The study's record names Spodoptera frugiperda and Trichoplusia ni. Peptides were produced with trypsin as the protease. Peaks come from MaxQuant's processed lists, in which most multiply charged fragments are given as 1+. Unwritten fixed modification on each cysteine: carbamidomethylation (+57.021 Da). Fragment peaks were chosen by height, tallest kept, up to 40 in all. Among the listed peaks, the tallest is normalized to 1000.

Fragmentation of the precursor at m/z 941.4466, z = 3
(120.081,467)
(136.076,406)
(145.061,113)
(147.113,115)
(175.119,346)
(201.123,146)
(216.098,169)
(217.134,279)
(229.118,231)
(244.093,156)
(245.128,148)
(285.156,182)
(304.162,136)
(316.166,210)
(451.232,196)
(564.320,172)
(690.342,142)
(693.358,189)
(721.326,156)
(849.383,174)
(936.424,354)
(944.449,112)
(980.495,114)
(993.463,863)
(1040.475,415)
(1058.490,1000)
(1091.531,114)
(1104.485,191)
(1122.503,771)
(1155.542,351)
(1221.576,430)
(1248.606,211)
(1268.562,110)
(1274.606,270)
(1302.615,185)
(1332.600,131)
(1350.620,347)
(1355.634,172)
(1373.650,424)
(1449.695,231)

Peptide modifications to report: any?
The answer is no.

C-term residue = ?
R = arginine.

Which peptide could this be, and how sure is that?
#1 VFQTHTETNPFAVEVEGNEELFER: near certain

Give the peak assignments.
120.081 F immonium, 175.119 y(1), 201.123 VE-CO internal, 216.098 TN internal, 217.134 PF-CO internal, 229.118 VE internal, 244.093 NE internal, 245.128 PF internal, 304.162 y(2), 316.166 PFA internal, 451.232 y(3), 564.320 y(4), 693.358 y(5), 944.449 b(8), 993.463 y(8), 1040.475 b(9)-H2O, 1058.490 b(9), 1122.503 y(9), 1155.542 b(10), 1221.576 y(10), 1302.615 b(11), 1332.600 y(11)-H2O, 1350.620 y(11), 1355.634 b(12)-H2O, 1373.650 b(12), 1449.695 y(12)

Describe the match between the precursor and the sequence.
The deviation from the calculated m/z of 941.4471 is -0.5 ppm.

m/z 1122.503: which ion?
Peak m/z 1122.503 -> y(9): the last 9 residues (EGNEELFER), charge 1+.

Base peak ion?
m/z 1058.490 is identified as b(9), representing the first 9 residues (VFQTHTETN), charge 1+.